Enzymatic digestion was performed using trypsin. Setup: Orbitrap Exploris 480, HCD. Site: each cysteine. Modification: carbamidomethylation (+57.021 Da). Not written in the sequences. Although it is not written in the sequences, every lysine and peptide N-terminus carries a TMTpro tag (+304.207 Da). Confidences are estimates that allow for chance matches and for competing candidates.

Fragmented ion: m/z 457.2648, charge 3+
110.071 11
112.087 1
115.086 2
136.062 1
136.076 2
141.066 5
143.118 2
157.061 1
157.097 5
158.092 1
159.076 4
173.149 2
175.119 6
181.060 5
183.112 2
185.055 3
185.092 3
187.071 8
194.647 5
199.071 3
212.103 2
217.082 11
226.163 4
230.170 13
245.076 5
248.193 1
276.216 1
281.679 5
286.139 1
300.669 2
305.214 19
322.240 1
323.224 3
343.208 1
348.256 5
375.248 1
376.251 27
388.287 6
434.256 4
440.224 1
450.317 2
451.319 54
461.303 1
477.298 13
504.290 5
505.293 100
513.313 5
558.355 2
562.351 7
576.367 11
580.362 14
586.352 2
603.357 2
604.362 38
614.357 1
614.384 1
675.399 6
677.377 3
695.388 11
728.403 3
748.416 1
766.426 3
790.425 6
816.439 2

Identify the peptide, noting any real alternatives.
AEVADEK (prob. 99%)

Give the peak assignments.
{"y1+": 451.319, "y1++": 226.163, "y2+": 580.362, "y3+": 695.388, "y4+": 766.426, "b1+": 376.251, "b2+": 505.293, "b3+": 604.362, "b4+": 675.399, "b5+": 790.425, "y2-H2O+": 562.351, "y2-H2O++": 281.679, "y3-H2O+": 677.377, "y4-H2O+": 748.416, "b3-H2O+": 586.352, "a1+": 348.256, "a2+": 477.298, "a3+": 576.367, "internal AD-CO": 159.076, "internal AD": 187.071, "internal DE-CO": 217.082, "internal DE": 245.076, "internal VAD": 286.139, "cleaved tag": 305.214}